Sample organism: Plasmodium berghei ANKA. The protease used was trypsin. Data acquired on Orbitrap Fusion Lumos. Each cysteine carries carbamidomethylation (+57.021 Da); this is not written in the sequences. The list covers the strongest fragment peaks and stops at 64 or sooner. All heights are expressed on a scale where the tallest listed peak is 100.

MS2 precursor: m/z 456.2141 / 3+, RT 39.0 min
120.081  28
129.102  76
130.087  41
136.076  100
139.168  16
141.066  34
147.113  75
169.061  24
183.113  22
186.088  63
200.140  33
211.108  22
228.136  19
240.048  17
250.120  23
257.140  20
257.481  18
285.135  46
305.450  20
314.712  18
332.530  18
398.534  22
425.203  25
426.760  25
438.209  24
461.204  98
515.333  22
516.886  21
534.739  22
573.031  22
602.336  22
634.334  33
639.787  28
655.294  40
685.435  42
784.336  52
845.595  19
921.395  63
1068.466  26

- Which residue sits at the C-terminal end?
  Lysine, written K.

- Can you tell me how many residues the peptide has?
  11 residues.

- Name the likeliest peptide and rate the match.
  1. ANIFHETEYDK (confidence 0.99)

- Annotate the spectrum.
  imm(Y) at 136.076, y7 2+ at 461.204, y1-H2O at 129.102, y1 at 147.113, y7 at 921.395, b2 at 186.088, y6 at 784.336, internal-FH at 285.135, y1-NH3 at 130.087, y5 at 655.294, internal-NI-CO at 200.140, y10-NH3 2+ at 639.787, imm(F) at 120.081, y8 at 1068.466, y3 at 425.203, b2-NH3 at 169.061, y8 2+ at 534.739, internal-FH-CO at 257.140, internal-NI at 228.136

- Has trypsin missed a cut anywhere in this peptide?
  It has none.

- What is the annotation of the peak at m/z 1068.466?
  Ion: y8. m/z: 1068.466. Corresponds to the last 8 residues (FHETEYDK), charge 1+.

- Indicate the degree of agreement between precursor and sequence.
  The calculated value is m/z 456.2140, and the resulting error is +0.3 ppm.

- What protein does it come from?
  mRNA-binding protein PUF1 (PBANKA_1233500, A0A509ANL1), residues 1080 to 1090.